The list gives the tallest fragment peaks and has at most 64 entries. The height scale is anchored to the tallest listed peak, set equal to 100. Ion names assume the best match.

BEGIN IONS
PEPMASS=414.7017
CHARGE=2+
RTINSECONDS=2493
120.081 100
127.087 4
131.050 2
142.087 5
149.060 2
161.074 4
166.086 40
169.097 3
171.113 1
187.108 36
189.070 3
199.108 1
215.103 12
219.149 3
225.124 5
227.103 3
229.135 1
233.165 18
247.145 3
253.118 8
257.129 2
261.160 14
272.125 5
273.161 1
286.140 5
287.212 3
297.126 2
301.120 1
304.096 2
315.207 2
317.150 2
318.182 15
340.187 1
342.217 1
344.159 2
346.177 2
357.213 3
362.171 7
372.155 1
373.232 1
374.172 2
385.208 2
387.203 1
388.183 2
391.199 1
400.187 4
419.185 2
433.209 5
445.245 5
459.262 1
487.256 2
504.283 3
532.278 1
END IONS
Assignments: {"166.09": "y1 +F", "297.13": "y2 +M", "215.10": "b2 +DV", "362.17": "b3 +F", "532.28": "b5 +LG", "344.16": "b3-H2O", "187.11": "a2", "504.28": "a5", "161.07": "int. GM-CO", "171.11": "int. LG", "189.07": "int. GM", "219.15": "int. VF-CO", "233.17": "int. FL-CO", "247.15": "int. VF", "261.16": "int. FL", "318.18": "int. FLG", "120.08": "imm(F)"}
Putative IDs: {"DVFLGMF": "75%", "something unlisted": "25%"}

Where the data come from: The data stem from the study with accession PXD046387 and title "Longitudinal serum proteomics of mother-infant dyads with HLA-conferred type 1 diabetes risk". Species of origin: Homo sapiens. Serum proteomes were profiled longitudinally in mother-infant dyads with HLA-conferred type 1 diabetes susceptibility, where infants were weaned to extensively hydrolyzed or regular infant formula. Maternal samples were taken in pregnancy, at delivery and postpartum, and infant samples from cord blood onward, to study feeding effects, dyad correlations and perinatal and age-related changes. The sample: material: serum; clinical group: HLA-conferred type 1 diabetes risk. Digested with trypsin. The fragmentation method was HCD, and the measurements were made on Q Exactive HF.